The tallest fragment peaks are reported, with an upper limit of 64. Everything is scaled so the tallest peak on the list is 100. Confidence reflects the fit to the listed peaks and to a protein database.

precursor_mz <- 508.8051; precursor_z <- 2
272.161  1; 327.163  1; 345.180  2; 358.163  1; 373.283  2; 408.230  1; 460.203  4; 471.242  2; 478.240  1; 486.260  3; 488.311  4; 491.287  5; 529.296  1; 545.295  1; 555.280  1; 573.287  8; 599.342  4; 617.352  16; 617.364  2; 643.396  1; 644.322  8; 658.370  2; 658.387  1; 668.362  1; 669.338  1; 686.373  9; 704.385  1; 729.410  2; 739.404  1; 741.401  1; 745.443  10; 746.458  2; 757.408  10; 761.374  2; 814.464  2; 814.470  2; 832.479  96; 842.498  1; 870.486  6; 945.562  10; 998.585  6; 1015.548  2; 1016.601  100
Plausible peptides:
1) AISKEDLLK, very strong, 99%
Molecular formula: C45H81N11O15 | Calculated monoisotopic mass: 1015.5914 Da | Cleavages seen: 8 of 8 | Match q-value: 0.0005
What each peak is: b3 272.161, int(SKE) 345.180, int(EDL) 358.163, y3 373.283, y7-17^2 408.230, int(SKED) 460.203, int(EDLL) 471.242, int(KEDL) 486.260, y4 488.311, b5 529.296, y5-18 599.342, y5 617.352, b6 644.322, a7 729.410, b7-18 739.404, y6 745.443, b7 757.408, y7-18 814.464, y7 832.479, a8 842.498, b8 870.486, y8 945.562, precursor 1016.601

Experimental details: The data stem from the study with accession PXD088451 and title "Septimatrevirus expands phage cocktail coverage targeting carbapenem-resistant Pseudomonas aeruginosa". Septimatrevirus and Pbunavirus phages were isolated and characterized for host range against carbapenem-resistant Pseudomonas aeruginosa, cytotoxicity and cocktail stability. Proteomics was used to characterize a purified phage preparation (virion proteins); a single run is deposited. Peptides were generated by digestion with trypsin. Instrument = timsTOF HT.